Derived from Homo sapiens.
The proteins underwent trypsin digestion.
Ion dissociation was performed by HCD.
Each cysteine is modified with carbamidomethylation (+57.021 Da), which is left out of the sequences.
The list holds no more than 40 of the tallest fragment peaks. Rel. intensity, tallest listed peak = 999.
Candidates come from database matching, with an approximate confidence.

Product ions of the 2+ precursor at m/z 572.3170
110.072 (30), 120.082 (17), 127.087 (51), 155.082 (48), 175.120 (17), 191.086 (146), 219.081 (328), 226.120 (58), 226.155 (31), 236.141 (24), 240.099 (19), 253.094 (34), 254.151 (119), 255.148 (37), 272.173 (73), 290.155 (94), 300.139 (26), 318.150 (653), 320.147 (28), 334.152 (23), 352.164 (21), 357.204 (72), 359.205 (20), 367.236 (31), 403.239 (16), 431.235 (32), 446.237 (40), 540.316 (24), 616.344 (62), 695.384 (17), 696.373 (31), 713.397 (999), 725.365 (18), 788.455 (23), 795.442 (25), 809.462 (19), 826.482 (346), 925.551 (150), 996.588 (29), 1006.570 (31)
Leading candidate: M[+15.9949]AVLPGLSSPR
Confidence: 99%
PTMs: oxidation on M1
Precursor mass error: +6.7 ppm
Share of listed intensity explained: 89%
Bond coverage: 9 of 10
Order taken from the database: G6-L7
What each peak is: b2-CH4SO 155.082 | y1 175.120 | a2 191.086 | b2 219.081 | b3-CH4SO 254.151 | y2-NH3 255.148 | y2 272.173 | a3 290.155 | b3-H2O 300.139 | b3 318.150 | y7(2+) 357.204 | y3 359.205 | b4-CH4SO 367.236 | a4 403.239 | b4 431.235 | y4 446.237 | p-CH4SO(2+) 540.316 | y6 616.344 | y7-H2O 695.384 | y7-NH3 696.373 | y7 713.397 | y8-NH3 809.462 | y8 826.482 | y9 925.551 | y10 996.588